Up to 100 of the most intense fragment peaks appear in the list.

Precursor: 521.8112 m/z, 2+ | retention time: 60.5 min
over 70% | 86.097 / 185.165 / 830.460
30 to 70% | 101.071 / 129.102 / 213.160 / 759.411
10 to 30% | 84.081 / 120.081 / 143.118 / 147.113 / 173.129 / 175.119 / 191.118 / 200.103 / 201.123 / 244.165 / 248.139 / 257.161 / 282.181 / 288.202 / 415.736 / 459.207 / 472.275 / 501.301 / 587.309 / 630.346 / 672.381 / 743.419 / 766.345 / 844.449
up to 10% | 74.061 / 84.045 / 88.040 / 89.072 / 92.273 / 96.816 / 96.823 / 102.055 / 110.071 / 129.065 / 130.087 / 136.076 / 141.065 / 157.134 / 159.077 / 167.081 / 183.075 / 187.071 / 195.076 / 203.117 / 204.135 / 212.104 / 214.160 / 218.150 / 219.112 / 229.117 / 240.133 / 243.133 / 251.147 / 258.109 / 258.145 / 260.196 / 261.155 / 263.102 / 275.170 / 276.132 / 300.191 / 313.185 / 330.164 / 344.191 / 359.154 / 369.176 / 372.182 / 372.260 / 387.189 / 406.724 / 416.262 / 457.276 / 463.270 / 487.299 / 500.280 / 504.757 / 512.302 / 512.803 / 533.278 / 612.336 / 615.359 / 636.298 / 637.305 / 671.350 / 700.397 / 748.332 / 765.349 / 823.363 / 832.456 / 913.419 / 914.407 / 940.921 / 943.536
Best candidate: VLSIEEKPK [high]
Mods: none
Chemical formula: C47H83N11O15
Monoisotopic mass: 1041.6070 Da
Order not fixed by the main ion series: none
Fragment assignments: {"imm(E-H2O)": 84.045, "imm(K-NH3)": 84.081, "imm(L/I)": 86.097, "imm(E)": 102.055, "y1-H2O": 129.102, "y1-NH3": 130.087, "y1": 147.113, "int(LS-CO)": 173.129, "a2": 185.165, "int(LS)": 201.123, "b2": 213.160, "int(EK-H2O)": 240.133, "int(IE)": 243.133, "y2": 244.165, "int(EK)": 258.145, "b3-H2O": 282.181, "b3": 300.191, "int(SIE)": 330.164, "int(EEK-H2O)": 369.176, "y3": 372.260, "int(EEK)": 387.189, "y7-H2O^2+": 406.724, "y7^2+": 415.736, "int(SIEE)": 459.207, "y8-H2O^2+": 463.270, "y8^2+": 472.275, "y4": 501.301, "p-H2O^2+": 512.803, "y5-H2O": 612.336, "y5": 630.346, "b6": 671.350, "y6": 743.419, "y7": 830.460, "y8": 943.536}

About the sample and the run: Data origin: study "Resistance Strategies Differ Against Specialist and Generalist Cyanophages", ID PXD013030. Sample details: organism: Synechococcus; treatment: cyanophage infection. Proteins were cut into peptides with trypsin. The instrument was Q Exactive, and the fragmentation method was HCD.